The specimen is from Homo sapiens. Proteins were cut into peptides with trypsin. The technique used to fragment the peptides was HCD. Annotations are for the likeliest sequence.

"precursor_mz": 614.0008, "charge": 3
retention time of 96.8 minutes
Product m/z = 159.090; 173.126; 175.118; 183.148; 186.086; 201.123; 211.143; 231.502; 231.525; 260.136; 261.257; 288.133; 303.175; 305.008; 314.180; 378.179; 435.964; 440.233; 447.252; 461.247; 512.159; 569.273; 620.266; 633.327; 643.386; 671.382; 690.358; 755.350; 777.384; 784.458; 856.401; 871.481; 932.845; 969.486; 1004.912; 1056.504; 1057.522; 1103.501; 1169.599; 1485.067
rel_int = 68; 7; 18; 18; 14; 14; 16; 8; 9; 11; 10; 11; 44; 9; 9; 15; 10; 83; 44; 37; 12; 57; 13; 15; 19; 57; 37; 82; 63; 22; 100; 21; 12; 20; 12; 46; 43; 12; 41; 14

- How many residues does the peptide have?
  16 amino acid residues.

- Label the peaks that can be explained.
  175.118: y(1); 303.175: y(3); 440.233: y(4); 569.273: y(5); 755.350: y(6); 378.179: y(6)^2; 856.401: y(7); 969.486: y(8); 1056.504: y(9); 1169.599: y(10); 314.180: b(3); 461.247: b(4); 671.382: b(6); 784.458: b(7); 633.327: y(11)-NH3^2; 643.386: a(6); 173.126: internal LS-CO; 183.148: internal PI-CO; 186.086: internal GQ; 201.123: internal LS; 211.143: internal PI; 260.136: internal TW-CO; 288.133: internal TW; 159.090: Imm-W

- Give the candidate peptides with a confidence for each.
  1. KGQFPILSITWEHAGR	0.99

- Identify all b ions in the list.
  b3, b4, b6 and b7.

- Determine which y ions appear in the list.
  y1, y3, y4, y5, y6, y7, y8, y9 and y10.

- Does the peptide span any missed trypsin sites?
  The missed-cleavage count is 1, with no cut after K1.